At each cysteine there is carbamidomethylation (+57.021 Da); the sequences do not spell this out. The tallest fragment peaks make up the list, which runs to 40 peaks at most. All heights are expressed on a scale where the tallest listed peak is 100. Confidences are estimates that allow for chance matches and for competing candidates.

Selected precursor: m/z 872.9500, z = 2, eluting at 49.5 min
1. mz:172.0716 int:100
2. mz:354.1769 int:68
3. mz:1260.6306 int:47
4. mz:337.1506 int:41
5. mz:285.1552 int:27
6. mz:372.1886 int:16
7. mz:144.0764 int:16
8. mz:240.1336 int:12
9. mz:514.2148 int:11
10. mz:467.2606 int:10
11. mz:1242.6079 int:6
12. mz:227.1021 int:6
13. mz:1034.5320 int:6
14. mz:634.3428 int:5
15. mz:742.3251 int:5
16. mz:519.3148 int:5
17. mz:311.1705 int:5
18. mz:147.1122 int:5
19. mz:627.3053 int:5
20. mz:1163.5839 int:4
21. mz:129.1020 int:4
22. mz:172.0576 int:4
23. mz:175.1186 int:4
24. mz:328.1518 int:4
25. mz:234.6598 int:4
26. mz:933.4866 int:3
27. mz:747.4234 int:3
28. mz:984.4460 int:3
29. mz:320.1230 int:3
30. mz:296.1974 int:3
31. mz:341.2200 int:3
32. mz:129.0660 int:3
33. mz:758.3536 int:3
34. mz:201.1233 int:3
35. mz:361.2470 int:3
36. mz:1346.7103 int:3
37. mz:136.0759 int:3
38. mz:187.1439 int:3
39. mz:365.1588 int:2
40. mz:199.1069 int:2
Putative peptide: [Carbamyl]-QLSLPETGELDSATLK, 0.99
Molecular formula: C74H125N19O29
Precursor mass error: -2.1 ppm
Share of listed intensity explained: 76%
Cleavages seen: 12 of 15
Protein's organism: Homo sapiens
Neutral mass: 1743.885 Da
Peak annotations:
ion	m/z
b1	172.07
b3-H2O	354.18
y12	1260.63
b2	285.16
b3	372.19
a1	144.08
internal PETGE	514.21
b4-H2O	467.26
y12-H2O	1242.61
internal PE	227.10
y10	1034.53
y6	634.34
y5	519.31
y1	147.11
y11	1163.58
y1-H2O	129.10
internal PET	328.15
y9	933.49
y7	747.42
internal LS	201.12
y3	361.25
internal PE-CO	199.11

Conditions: Organism(s): Homo sapiens. The sample: material: lung tissue; clinical group: lung squamous cell carcinoma tumor; method: label-free LC-MS/MS, Q Exactive, basic reversed-phase fractionation; fraction: bRPLC fraction 11. Cleaved with trypsin. Spectra were acquired by HCD fragmentation.